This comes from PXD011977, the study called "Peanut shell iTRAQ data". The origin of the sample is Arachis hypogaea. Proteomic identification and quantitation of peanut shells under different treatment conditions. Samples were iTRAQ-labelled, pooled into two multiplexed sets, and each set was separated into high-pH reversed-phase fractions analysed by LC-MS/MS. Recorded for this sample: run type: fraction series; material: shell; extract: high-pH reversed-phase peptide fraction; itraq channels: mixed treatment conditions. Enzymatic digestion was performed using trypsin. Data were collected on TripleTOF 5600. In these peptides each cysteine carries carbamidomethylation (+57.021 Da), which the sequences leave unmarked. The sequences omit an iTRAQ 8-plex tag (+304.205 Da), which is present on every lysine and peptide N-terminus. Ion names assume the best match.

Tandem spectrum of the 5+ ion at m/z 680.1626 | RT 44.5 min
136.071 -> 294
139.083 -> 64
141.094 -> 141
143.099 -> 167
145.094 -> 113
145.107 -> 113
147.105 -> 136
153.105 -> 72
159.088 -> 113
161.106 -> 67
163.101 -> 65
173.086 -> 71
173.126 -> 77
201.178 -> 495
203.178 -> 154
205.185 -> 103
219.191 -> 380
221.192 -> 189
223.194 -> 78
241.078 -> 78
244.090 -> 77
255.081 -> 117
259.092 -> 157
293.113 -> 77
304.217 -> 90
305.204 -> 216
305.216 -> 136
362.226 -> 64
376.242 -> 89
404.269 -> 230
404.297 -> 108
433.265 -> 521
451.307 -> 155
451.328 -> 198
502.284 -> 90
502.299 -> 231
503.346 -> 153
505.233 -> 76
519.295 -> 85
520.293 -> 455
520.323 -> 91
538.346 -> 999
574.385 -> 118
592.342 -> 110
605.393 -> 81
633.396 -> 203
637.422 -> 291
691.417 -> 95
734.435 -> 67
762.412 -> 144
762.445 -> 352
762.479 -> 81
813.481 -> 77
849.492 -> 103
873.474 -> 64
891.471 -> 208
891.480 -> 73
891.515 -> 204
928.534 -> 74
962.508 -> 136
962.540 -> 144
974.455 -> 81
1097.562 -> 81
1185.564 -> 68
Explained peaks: y2 = 538.346; y3 = 637.422; b1 = 433.265; b2 = 520.293; b3 = 633.396; b4 = 762.445; b5 = 891.471; b6 = 962.508; b2-H2O = 502.299; b5-H2O = 873.474; a3 = 605.393; a4 = 734.435
Best match: QSLEEAVDSSSLKEEYENLVSK
Assignment confidence: probable
Formula: C126[13C]21H242N35[15N]3O52
Calculated mass: 3395.8076 Da
Precursor mass error: -9.1 ppm
Bonds covered: 8 of 21
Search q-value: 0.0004